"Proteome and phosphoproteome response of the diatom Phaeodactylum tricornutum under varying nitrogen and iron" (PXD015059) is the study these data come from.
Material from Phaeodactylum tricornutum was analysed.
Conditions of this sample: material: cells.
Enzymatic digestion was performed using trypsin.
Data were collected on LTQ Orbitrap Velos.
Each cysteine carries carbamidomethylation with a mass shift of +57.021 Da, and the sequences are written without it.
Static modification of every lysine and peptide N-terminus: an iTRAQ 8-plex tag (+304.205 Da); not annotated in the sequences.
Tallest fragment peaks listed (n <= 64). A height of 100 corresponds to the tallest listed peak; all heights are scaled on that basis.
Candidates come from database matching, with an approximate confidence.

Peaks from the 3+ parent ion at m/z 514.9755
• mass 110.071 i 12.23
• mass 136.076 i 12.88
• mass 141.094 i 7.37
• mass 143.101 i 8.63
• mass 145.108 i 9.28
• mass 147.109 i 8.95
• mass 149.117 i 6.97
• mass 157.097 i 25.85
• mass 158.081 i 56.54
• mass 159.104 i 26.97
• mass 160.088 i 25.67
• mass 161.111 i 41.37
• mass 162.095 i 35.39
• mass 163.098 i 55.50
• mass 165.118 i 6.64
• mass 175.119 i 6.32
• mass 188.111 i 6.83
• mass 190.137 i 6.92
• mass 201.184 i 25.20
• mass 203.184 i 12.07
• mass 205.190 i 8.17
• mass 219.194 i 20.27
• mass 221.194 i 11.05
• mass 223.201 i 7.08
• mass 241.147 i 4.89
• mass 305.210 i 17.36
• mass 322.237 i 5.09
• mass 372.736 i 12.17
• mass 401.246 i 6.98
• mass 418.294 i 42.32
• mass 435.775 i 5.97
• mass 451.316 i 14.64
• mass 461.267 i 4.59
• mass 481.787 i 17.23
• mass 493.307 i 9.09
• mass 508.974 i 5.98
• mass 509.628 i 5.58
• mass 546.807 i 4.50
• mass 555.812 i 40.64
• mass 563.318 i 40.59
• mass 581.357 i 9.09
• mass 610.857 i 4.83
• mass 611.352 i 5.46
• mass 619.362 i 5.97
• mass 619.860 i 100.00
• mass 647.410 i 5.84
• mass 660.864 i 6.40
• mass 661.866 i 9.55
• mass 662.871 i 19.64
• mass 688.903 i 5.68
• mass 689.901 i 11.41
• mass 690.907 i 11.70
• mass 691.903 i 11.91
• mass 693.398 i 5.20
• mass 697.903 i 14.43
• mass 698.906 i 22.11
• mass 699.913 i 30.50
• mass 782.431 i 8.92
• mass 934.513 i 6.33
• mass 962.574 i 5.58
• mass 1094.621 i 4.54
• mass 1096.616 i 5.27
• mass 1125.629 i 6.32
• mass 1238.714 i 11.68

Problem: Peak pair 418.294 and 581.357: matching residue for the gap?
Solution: Delta = 163.063; match: tyrosine (Y) (residue mass 163.063).

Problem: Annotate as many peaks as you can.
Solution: 136.076 [immonium Y]; 305.210 [tag ion]; 372.736 [y(4)-NH3^2+]; 401.246 [y(5)-NH3^2+]; 418.294 [b(1)]; 451.316 [y(1)]; 481.787 [y(7)^2+]; 508.974 [parent-H2O^3+]; 546.807 [b(8)^2+]; 563.318 [y(8)^2+]; 581.357 [b(2)]; 647.410 [y(3)-NH3]; 782.431 [b(5)]; 962.574 [y(7)]; 1125.629 [y(8)]

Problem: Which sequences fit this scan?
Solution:
1. LYGSGPGRK: 0.95

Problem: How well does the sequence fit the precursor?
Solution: The deviation from the calculated m/z of 514.9786 is -6.0 ppm.

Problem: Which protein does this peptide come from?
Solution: Phytanoyl-CoA dioxygenase (PTTT1_LOCUS25086, A0A8J9X4C8), residues 70 to 78.

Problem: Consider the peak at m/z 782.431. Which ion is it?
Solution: The signal at m/z 782.431 is annotated b(5): the first 5 residues (LYGSG), charge 1+.